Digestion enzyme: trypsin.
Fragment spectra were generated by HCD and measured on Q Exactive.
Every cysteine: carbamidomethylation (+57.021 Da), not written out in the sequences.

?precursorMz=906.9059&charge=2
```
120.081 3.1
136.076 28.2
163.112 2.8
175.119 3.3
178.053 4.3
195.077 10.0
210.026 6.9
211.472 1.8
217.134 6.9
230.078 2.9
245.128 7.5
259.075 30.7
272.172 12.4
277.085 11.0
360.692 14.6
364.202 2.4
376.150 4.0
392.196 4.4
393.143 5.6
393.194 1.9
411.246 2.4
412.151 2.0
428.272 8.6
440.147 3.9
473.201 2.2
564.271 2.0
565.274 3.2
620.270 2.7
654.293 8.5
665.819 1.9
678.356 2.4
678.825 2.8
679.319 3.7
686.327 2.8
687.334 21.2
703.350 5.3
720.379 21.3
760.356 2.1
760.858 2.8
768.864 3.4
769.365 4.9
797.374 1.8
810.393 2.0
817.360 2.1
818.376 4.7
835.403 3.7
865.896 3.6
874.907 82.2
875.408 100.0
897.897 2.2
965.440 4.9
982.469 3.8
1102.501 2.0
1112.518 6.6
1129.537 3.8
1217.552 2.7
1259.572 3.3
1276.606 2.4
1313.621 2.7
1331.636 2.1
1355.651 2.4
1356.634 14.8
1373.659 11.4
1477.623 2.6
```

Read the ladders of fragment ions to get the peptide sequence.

With m/z 906.9059 and charge 2+, the precursor has a neutral mass of 1811.797 Da.

y ladder, starting at 19.018 for water plus a proton, read from the C-terminus:
y1 175.119: +156.101 = R
y2 272.172: +97.053 = P
y3 428.272: +156.100 = R
y5 720.379: +292.107 = a gap that could be E + Y
y6 835.403: +115.024 = D
y7 982.469: +147.066 = F
y8 1129.537: +147.068 = F
y9 1276.606: +147.069 = F
y10 1373.659: +97.053 = P
Between the last y ion and the whole peptide (MH+): 439.15 = a gap, left open

b ions in order from the N-terminus, measured from a proton (1.007):
b2 277.085: +276.078 = a gap that could be E + M(+15.99)
b3 440.147: +163.062 = Y

These steps get as far as {276.078}YPFFFD{292.107}RPR, leaving the gaps open.

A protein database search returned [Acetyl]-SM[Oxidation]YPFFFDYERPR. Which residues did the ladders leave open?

276.078: [Acetyl]-SM[Oxidation], 276.078 by calculation
292.107: YE, 292.106 by calculation
Its calculated mass is 1811.798 Da, and the precursor gives 1811.797.

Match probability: 99%
Peak annotations: F immonium (120.08) | Y immonium (136.08) | y1 (175.12) | internal PF-CO (217.13) | internal PF (245.13) | b2-H2O (259.08) | y2 (272.17) | b2 (277.09) | b3-CH4SO (376.15) | internal PFF (392.20) | y3-NH3 (411.25) | a3 (412.15) | y3 (428.27) | b3 (440.15) | b4-CH4SO (473.20) | y8++ (565.27) | b5-CH4SO (620.27) | internal PFFFD (654.29) | y10-NH3++ (678.83) | y10++ (687.33) | y5-NH3 (703.35) | y5 (720.38) | y11-NH3++ (760.36) | y11-NH3++ M+1 (760.86) | y11++ (768.86) | y11++ M+1 (769.37) | y6-NH3 (818.38) | y6 (835.40) | precursor-CH4SO++ (874.91) | precursor-CH4SO++ M+1 (875.41) | precursor-H2O++ (897.90) | y7-NH3 (965.44) | y7 (982.47) | y8-NH3 (1112.52) | y8 (1129.54) | y9-NH3 (1259.57) | y9 (1276.61) | y10-H2O (1355.65) | y10-NH3 (1356.63) | y10 (1373.66)